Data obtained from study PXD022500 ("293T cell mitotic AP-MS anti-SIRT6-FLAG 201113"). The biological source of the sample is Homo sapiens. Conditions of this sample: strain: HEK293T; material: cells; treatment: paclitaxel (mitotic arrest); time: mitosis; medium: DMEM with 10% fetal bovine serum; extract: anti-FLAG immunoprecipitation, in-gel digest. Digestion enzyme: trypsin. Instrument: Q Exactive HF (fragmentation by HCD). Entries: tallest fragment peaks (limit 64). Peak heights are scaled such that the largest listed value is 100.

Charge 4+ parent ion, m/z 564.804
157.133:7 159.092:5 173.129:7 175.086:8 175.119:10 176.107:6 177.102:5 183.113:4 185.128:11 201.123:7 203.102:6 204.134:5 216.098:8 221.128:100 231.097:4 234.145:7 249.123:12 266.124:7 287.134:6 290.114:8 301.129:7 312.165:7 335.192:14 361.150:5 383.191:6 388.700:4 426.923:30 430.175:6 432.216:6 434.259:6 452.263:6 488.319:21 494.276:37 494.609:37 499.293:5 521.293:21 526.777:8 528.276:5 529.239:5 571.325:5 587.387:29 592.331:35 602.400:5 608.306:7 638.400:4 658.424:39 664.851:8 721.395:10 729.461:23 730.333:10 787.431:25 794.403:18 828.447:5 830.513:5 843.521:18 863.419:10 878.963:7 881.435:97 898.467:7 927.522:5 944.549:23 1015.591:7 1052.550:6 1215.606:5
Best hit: VTEGLTDVILYHQPDDK(cam)KK
Reliability: unlikely, 10%
Other possibilities: VTEGLTDVILYHQPDDKK(cam)K [unlikely, 10%]; VTEGLTDVILYHQPD(cam)DKKK [unlikely, 5%]; VTEGLTDVILYHQPDD(cam)KKK [unlikely, 5%]; another sequence or form [likely, 70%]
The fragments leave the site open.
Measured neutral mass: 2255.187 Da
Interpreted peaks (first sequence):
  173.129 a2
  183.113 b2-H2O
  201.123 b2
  526.777 y8(2+)
  608.306 y9(2+)
  664.851 y10(2+)
  721.395 y11(2+)
  787.431 y6
  828.447 y13(2+)
  878.963 y14(2+)
  898.467 y7-NH3
  1052.550 y8
  1215.606 y9